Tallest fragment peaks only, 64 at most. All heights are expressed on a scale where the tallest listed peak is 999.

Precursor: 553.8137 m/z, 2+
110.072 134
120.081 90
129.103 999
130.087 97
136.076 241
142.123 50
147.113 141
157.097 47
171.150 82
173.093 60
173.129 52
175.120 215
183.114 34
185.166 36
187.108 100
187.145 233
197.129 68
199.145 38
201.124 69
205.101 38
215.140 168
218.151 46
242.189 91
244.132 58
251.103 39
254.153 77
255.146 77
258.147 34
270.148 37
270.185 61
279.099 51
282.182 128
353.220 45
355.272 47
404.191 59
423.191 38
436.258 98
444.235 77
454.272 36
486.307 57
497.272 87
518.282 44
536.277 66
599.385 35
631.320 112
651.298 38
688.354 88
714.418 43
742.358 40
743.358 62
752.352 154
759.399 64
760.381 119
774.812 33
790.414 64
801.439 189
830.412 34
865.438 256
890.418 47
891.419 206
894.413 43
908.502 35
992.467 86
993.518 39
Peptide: IKITDLM(ox)EK (near certain, 99%)
Modifications: oxidation on M7; Elemental formula: C48H87N11O16S; Matched intensity: 39%; Bond coverage: 7 of 8; From protein: Myeloid cell nuclear differentiation antigen (MNDA, P41218); Taxon: Homo sapiens; Order not fixed by the main ion series: M7-E8
Explained peaks:
  129.103 y1-H2O+
  130.087 y1-NH3+
  147.113 y1+
  242.189 b2+
  258.147 y2-H2O+
  355.272 b3+
  423.191 y3+
  497.272 y8++
  536.277 y4+
  651.298 y5+
  688.354 y6-CH4SO+
  752.352 y6+
  801.439 y7-CH4SO+
  865.438 y7+
  993.518 y8+

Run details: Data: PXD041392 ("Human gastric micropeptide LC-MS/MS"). Sample source (organism): Homo sapiens. Tissue or cells lysed in urea/thiourea/CHAPS buffer, sequential ultrafiltration (30, 10, 3 kDa); 3–10 kDa and <3 kDa fractions trypsin digested; nano C18 LC, data-dependent MS/MS on Orbitrap, Mascot search against ORF library. Digestion of the proteins employed trypsin. MS/MS on Orbitrap Fusion Lumos, fragmentation by HCD.